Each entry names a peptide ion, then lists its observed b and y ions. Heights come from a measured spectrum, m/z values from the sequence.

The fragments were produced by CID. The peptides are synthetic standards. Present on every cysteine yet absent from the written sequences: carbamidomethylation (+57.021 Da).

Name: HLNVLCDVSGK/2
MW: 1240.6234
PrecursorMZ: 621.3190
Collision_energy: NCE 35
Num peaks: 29
204.1343 2 y2
251.1503 29 b2
253.1345 1 y5++
289.1765 1 b5++
291.1663 7 y3
333.1498 1 y6++
365.1932 4 b3
369.1918 1 b6++
390.2347 18 y4
426.7053 1 b7++
439.2260 1 y8++
464.2616 12 b4
476.2395 1 b8++
496.2475 1 y9++
505.2617 4 y5
519.7555 1 b9++
548.2662 1 b10++
552.7896 1 y10++
577.3456 9 b5
665.2923 11 y6
737.3763 3 b6
778.3763 26 y7
852.4033 25 b7
877.4448 16 y8
951.4717 11 b8
991.4877 100 y9
1038.5037 5 b9
1095.5251 3 b10
1104.5718 18 y10

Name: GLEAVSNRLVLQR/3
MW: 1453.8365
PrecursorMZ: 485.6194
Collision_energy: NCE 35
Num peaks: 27
171.1128 10 b2
175.1190 1 y1
208.6344 1 y3++
258.1686 1 y4++
300.1554 5 b3
303.1775 2 y2
314.7107 1 y5++
371.1925 6 b4
392.7612 1 y6++
414.2221 12 b8++
416.2616 24 y3
449.7827 8 y7++
470.2609 26 b5
470.7642 26 b9++
493.2987 26 y8++
515.3300 17 y4
520.2984 20 b10++
542.8329 33 y9++
557.2930 2 b6
576.8404 4 b11++
578.3515 56 y10++
628.4141 4 y5
640.8697 1 b12++
642.8727 100 y11++
827.4370 2 b8
940.5211 2 b9
1039.5895 1 b10

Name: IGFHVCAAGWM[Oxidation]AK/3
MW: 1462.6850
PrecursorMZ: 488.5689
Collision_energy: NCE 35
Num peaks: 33
147.1128 3 y1
171.1128 2 b2
183.0963 3 y3++
218.1499 2 y2
228.1237 2 b4++
276.1360 6 y4++
277.6579 3 b5++
304.6467 9 y5++
318.1812 3 b3
340.1653 17 y6++
365.1853 8 y3
375.6838 6 y7++
393.1918 17 b7++
428.7104 26 b8++
455.6991 43 y8++
457.2211 15 b9++
505.2333 2 y9++
551.2646 25 y4
554.3085 19 b5
573.7628 9 y10++
608.2861 100 y5
623.7784 14 b11++
647.2970 20 y11++
659.2970 12 b12++
675.8077 73 y12++
679.3232 35 y6
714.3392 4 b6
750.3604 20 y7
785.3763 10 b7
856.4134 6 b8
910.3910 5 y8
913.4349 1 b9
1009.4594 1 y9

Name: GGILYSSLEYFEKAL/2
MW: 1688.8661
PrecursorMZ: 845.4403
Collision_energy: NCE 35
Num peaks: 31
331.2340 5 y3
341.2183 5 b4
450.2291 1 y7++
460.2766 4 y4
504.2816 8 b5
550.2871 1 y9++
591.3137 4 b6
593.8032 1 y10++
607.3450 9 y5
675.3348 5 y11++
678.3457 7 b7
731.8768 6 y12++
744.3745 18 b13++
770.4083 26 y6
779.8930 100 b14++
788.4189 9 y13++
791.4298 9 b8
816.9296 4 y14++
899.4509 9 y7
920.4724 12 b9
1012.5350 4 y8
1083.5356 12 b10
1099.5670 6 y9
1186.5990 13 y10
1230.6041 9 b11
1349.6624 8 y11
1359.6467 19 b12
1462.7465 2 y12
1487.7417 8 b13
1558.7788 1 b14
1575.8304 1 y13